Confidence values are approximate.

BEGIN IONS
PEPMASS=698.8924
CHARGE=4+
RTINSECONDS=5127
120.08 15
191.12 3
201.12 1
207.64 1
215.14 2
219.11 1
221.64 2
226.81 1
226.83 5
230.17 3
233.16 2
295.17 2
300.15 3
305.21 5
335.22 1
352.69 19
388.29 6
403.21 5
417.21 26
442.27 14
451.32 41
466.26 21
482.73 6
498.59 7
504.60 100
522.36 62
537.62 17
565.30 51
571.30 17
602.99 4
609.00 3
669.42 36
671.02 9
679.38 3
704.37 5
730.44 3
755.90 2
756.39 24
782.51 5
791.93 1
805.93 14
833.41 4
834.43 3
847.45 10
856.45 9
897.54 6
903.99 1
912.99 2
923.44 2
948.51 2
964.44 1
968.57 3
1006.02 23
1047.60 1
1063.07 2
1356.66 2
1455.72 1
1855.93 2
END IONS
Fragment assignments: {"451.32": "y1+", "522.36": "y2+", "669.42": "y3+", "335.22": "y3++", "782.51": "y4+", "897.54": "y5+", "968.57": "y6+", "442.27": "b1+", "221.64": "b1++", "295.17": "b2++", "704.37": "b3+", "352.69": "b3++", "833.41": "b4+", "417.21": "b4++", "964.44": "b5+", "482.73": "b5++", "466.26": "b6+++", "756.39": "b7++", "504.60": "b7+++", "805.93": "b8++", "537.62": "b8+++", "856.45": "b9++", "571.30": "b9+++", "912.99": "b10++", "609.00": "b10+++", "948.51": "b11++", "1006.02": "b12++", "671.02": "b12+++", "847.45": "b9-H2O++", "903.99": "b10-H2O++", "191.12": "int. FA-CO", "201.12": "int. VT", "215.14": "int. TI", "219.11": "int. FA", "300.15": "int. IAD", "679.38": "int. MK(tmtpro)D", "120.08": "F immonium", "305.21": "cleaved tag"}
Candidates:
1) (tmtpro)-HFDEMK(tmtpro)DVTIADLFAK(tmtpro), secure
Modified residues: a TMTpro tag on the N-terminus, a TMTpro tag on K6 and a TMTpro tag on K16; Monoisotopic mass: 2791.5400 Da; Precursor mass error: +0.2 ppm; Share of listed intensity explained: 83%; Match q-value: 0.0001; Residues the ladder does not order: none

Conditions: The digest was prepared with trypsin. For these measurements the instrument was Orbitrap Fusion Lumos.